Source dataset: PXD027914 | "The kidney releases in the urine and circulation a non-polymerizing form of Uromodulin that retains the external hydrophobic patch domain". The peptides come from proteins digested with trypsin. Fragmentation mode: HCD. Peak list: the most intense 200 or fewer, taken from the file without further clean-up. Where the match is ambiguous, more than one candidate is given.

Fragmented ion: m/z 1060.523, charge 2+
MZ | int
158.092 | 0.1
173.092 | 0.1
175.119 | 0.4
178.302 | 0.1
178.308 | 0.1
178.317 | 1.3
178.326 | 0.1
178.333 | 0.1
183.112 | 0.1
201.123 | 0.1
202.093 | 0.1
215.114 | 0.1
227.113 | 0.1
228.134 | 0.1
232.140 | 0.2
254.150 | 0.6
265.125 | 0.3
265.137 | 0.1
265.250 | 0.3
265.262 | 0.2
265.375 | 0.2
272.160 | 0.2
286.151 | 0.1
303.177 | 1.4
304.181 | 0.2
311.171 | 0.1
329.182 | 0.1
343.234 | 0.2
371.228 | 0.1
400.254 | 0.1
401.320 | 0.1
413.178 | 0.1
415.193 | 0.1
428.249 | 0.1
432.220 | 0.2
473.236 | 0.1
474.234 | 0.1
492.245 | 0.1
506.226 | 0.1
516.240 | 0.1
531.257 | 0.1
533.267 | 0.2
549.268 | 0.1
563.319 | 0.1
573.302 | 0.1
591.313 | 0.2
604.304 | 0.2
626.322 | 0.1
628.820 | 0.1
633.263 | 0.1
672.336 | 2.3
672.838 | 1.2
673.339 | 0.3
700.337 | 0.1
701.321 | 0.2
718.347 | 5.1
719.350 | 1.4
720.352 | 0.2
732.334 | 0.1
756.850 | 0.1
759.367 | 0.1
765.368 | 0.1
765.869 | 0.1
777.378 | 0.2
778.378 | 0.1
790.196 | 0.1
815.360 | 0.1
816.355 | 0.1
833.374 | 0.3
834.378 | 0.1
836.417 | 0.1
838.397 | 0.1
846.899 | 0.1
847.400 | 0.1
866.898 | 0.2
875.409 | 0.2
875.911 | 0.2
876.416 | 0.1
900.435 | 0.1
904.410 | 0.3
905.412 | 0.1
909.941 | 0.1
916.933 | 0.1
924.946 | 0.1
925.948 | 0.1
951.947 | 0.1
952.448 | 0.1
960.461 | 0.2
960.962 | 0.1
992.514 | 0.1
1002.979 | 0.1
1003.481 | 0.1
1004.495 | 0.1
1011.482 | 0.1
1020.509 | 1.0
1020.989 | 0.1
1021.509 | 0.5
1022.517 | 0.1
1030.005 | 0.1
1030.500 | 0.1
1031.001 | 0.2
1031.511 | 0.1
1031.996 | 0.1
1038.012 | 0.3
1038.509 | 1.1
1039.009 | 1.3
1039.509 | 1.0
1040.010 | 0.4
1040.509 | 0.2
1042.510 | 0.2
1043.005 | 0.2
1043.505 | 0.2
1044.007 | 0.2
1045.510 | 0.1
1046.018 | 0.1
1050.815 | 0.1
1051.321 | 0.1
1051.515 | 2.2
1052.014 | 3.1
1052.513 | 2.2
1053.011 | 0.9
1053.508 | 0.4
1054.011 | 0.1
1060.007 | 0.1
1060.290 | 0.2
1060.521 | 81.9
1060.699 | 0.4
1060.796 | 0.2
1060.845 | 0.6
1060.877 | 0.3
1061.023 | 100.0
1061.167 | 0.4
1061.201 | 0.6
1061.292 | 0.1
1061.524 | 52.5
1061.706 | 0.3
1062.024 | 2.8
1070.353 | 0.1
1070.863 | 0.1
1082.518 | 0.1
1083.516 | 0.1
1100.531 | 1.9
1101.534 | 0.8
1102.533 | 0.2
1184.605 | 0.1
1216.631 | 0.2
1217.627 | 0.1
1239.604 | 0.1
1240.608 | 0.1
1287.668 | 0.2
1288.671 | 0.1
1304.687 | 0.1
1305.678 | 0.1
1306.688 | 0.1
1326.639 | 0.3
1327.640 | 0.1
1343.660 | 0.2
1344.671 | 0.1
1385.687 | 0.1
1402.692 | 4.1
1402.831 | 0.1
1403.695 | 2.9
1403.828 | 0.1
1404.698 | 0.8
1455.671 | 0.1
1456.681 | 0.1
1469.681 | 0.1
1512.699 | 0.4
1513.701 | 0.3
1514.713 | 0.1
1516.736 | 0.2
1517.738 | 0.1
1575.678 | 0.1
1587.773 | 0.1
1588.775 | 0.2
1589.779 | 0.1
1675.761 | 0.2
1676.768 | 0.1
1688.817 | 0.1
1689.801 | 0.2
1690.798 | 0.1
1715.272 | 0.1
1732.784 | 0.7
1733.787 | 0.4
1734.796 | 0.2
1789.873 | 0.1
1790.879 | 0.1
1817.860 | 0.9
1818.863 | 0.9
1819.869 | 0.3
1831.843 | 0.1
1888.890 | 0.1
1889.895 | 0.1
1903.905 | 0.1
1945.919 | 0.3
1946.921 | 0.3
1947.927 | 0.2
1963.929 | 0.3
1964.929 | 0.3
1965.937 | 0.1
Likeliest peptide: VTAVGYGESRPVADNATEAGR (confidence 99%)
Modifications: none
Formula: C88H142N28O33
Explained intensity: 43%
Backbone bonds with an ion: 18 of 20
Order not fixed by the main ion series: V1-T2, G7-E8
What each peak is: 158.092 [y1-NH3], 173.092 [int(TA)], 175.119 [y1], 183.112 [b2-H2O], 201.123 [b2], 215.114 [y2-NH3], 228.134 [int(AVG)], 232.140 [y2], 254.150 [b3-H2O], 272.160 [b3], 286.151 [y3-NH3], 303.177 [y3], 304.181 [y3 isotope], 329.182 [int(TAVG)], 343.234 [a4], 371.228 [b4], 400.254 [a5], 415.193 [y4-NH3], 428.249 [b5], 432.220 [y4], 516.240 [y5-NH3], 533.267 [y5], 563.319 [a6], 573.302 [b6-H2O], 591.313 [b6], 604.304 [y6], 628.820 [y12²⁺], 672.336 [y13²⁺], 672.838 [y13²⁺ isotope], 673.339 [y13²⁺ 2nd isotope], 700.337 [y7-H2O], 701.321 [y7-NH3], 718.347 [y7], 719.350 [y7 isotope], 720.352 [y7 2nd isotope], 756.850 [y15-NH3²⁺], 759.367 [b8-H2O], 765.368 [y15²⁺], 765.869 [y15²⁺ isotope], 777.378 [b8], 778.378 [b8 isotope], 815.360 [y8-H2O], 816.355 [y8-NH3], 833.374 [y8], 834.378 [y8 isotope], 846.899 [y16²⁺], 847.400 [y16²⁺ isotope], 866.898 [y17-NH3²⁺], 875.409 [y17²⁺], 875.911 [y17²⁺ isotope], 876.416 [y17²⁺ 2nd isotope], 900.435 [b18-H2O²⁺], 904.410 [y9], 905.412 [y9 isotope], 924.946 [y18²⁺], 951.947 [y19-NH3²⁺], 952.448 [y19-NH3²⁺ isotope], 960.461 [y19²⁺], 960.962 [y19²⁺ isotope], 992.514 [a10], 1003.481 [y10], 1020.509 [b10], 1021.509 [b10 isotope], 1022.517 [b10 2nd isotope], 1051.515 [prec-H2O²⁺], 1052.014 [prec-NH3²⁺], 1052.513 [prec-NH3²⁺ isotope], 1053.011 [prec-NH3²⁺ 2nd isotope], 1053.508 [prec-NH3²⁺ 3rd isotope], 1060.521 [prec²⁺], 1082.518 [y11-H2O], 1083.516 [y11-H2O isotope], 1100.531 [y11], 1101.534 [y11 isotope], 1102.533 [y11 2nd isotope], 1216.631 [b12], 1217.627 [b12 isotope], 1239.604 [y12-NH3], 1240.608 [y12-NH3 isotope], 1287.668 [b13], 1288.671 [b13 isotope], 1326.639 [y13-NH3], 1327.640 [y13-NH3 isotope], 1343.660 [y13], 1344.671 [y13 isotope], 1402.692 [b14], 1403.695 [b14 isotope], 1404.698 [b14 2nd isotope], 1455.671 [y14-NH3], 1456.681 [y14-NH3 isotope], 1512.699 [y15-NH3], 1513.701 [y15-NH3 isotope], 1514.713 [y15-NH3 2nd isotope], 1516.736 [b15], 1517.738 [b15 isotope], 1587.773 [b16], 1588.775 [b16 isotope], 1589.779 [b16 2nd isotope], 1675.761 [y16-NH3], 1676.768 [y16-NH3 isotope], 1688.817 [b17], 1732.784 [y17-NH3], 1733.787 [y17-NH3 isotope], 1734.796 [y17-NH3 2nd isotope], 1789.873 [a18], 1790.879 [a18 isotope], 1817.860 [b18], 1818.863 [b18 isotope], 1819.869 [b18 2nd isotope], 1831.843 [y18-NH3], 1888.890 [b19], 1889.895 [b19 isotope], 1945.919 [b20], 1946.921 [b20 isotope], 1947.927 [b20 2nd isotope]